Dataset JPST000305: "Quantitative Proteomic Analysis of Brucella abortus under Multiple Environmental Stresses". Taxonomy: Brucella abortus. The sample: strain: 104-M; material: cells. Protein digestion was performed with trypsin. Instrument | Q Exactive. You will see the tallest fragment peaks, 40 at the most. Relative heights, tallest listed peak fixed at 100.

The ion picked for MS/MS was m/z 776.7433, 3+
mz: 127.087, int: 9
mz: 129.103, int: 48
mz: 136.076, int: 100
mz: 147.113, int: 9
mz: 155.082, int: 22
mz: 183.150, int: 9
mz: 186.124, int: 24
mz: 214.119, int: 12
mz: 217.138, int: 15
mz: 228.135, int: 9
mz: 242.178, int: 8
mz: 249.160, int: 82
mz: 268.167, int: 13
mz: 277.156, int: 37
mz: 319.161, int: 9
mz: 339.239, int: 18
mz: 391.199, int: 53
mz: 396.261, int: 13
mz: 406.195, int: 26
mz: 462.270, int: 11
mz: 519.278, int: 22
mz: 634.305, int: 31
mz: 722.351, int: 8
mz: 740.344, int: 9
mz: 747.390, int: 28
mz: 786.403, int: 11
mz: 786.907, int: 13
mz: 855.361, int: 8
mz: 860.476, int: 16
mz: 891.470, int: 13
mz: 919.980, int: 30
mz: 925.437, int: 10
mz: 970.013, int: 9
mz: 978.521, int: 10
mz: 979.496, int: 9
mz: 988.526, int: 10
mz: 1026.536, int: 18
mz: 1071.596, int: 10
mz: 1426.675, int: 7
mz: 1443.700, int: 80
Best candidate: YLNVGPLKPENDQLIDISGDK - very high
Modified residues: none; Monoisotopic mass: 2327.2009 Da; Precursor mass error: +3.1 ppm; Explained intensity: 88%; Bond coverage: 14 of 20; Protein: Nitrous-oxide reductase (nosZ, Q576Z2); Location: 459-479; Organism: Brucella abortus; Observed mass: 2327.208 Da
Marked peaks:
mz: 127.087, int: 9 = int. GP-28
mz: 129.103, int: 48 = y1-18
mz: 136.076, int: 100 = immonium Y
mz: 147.113, int: 9 = y1
mz: 155.082, int: 22 = int. GP
mz: 183.150, int: 9 = ?
mz: 186.124, int: 24 = int. NV-28
mz: 214.119, int: 12 = int. NV
mz: 217.138, int: 15 = ?
mz: 228.135, int: 9 = int. LN
mz: 242.178, int: 8 = ?
mz: 249.160, int: 82 = a2
mz: 268.167, int: 13 = int. GPL
mz: 277.156, int: 37 = b2
mz: 319.161, int: 9 = y3
mz: 339.239, int: 18 = int. PLK
mz: 391.199, int: 53 = b3
mz: 396.261, int: 13 = int. GPLK
mz: 406.195, int: 26 = y4
mz: 462.270, int: 11 = ?
mz: 519.278, int: 22 = y5
mz: 634.305, int: 31 = y6
mz: 722.351, int: 8 = y13(2+)
mz: 740.344, int: 9 = ?
mz: 747.390, int: 28 = y7
mz: 786.403, int: 11 = y14(2+)
mz: 786.907, int: 13 = y14(2+) M+1
mz: 855.361, int: 8 = ?
mz: 860.476, int: 16 = y8
mz: 891.470, int: 13 = y16(2+)
mz: 919.980, int: 30 = y17(2+)
mz: 925.437, int: 10 = ?
mz: 970.013, int: 9 = ?
mz: 978.521, int: 10 = ?
mz: 979.496, int: 9 = ?
mz: 988.526, int: 10 = y9
mz: 1026.536, int: 18 = y19(2+)
mz: 1071.596, int: 10 = ?
mz: 1426.675, int: 7 = y13-17
mz: 1443.700, int: 80 = y13